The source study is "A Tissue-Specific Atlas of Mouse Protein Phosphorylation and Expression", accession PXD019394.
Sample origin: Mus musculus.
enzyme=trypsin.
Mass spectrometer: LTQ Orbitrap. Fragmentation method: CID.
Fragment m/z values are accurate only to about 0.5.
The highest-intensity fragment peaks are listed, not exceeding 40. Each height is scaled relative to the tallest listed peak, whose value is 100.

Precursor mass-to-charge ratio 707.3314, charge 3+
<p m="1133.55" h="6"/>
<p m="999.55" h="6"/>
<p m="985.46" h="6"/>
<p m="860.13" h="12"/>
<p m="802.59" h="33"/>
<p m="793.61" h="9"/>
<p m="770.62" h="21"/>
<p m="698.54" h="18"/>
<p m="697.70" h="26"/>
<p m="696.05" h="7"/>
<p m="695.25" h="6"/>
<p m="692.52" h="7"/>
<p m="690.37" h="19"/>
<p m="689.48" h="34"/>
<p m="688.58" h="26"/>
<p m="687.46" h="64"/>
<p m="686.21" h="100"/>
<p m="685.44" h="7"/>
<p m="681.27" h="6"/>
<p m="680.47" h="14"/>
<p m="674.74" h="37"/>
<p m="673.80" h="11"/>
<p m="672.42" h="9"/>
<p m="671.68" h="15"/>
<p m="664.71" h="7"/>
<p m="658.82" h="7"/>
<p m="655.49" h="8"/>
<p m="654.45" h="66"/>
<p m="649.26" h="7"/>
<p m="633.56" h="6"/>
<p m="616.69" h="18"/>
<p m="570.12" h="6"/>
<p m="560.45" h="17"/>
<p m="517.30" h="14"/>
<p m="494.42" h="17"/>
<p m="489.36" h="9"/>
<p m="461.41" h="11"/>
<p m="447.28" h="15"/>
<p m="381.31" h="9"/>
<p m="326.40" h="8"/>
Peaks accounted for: 1133.55 = y11 | 680.47 = y13²⁺ | 802.59 = y15²⁺ | 860.13 = y16²⁺ | 517.30 = b5 | 381.31 = b7²⁺ | 494.42 = b9²⁺ | 685.44 = b13²⁺ | 793.61 = y15-H2O²⁺ | 616.69 = b12²⁺ or y17³⁺
Shortlist:
1. SADKDPM(ox)LLSGTHVM(ox)EGSGR (prob. 90%)
Modified residues: oxidation on M7 and oxidation on M15 | Elemental formula: C85H142N26O33S2 | Theoretical neutral mass: 2118.9674 Da | Error: +2.3 ppm | Backbone bonds with an ion: 5 of 19 | Protein: Calcium-transporting ATPase (Atp2b3, Q0VF55) | Position in protein: 254-273 | Order not shown by the fragments: S1-K4, P6-M7, S10-H13, V14-R20